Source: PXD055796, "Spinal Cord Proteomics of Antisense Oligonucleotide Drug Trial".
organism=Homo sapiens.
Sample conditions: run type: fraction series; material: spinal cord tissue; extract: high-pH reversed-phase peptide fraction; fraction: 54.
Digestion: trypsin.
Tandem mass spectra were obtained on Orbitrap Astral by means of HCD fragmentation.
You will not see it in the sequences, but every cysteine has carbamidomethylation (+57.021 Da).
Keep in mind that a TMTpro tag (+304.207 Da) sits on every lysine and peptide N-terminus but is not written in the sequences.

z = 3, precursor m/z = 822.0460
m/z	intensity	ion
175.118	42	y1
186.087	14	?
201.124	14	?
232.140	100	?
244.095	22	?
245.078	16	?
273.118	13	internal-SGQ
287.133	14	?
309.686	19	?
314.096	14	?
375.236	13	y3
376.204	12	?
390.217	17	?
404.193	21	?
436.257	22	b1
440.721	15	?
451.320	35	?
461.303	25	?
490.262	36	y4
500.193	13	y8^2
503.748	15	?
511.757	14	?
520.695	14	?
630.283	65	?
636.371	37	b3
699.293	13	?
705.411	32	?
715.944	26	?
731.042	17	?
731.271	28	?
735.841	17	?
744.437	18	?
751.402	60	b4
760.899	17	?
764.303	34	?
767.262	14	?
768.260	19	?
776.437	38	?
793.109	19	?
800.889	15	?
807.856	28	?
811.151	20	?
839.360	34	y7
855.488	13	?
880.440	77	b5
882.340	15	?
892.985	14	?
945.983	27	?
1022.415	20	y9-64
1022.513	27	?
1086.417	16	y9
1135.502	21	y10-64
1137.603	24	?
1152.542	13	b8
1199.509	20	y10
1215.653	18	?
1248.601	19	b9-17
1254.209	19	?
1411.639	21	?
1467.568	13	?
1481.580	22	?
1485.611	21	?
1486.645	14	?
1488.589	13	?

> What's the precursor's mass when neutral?
That works out to 2463.116 Da: (m/z − 1.00728) × 3.

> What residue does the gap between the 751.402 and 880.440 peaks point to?
The gap amounts to 129.038; the matching residue is glutamate (E) at residue mass 129.043.

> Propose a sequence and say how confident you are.
MTVDESGQLISCSM[+15.9949]DDTVR
Chance of being right: 99%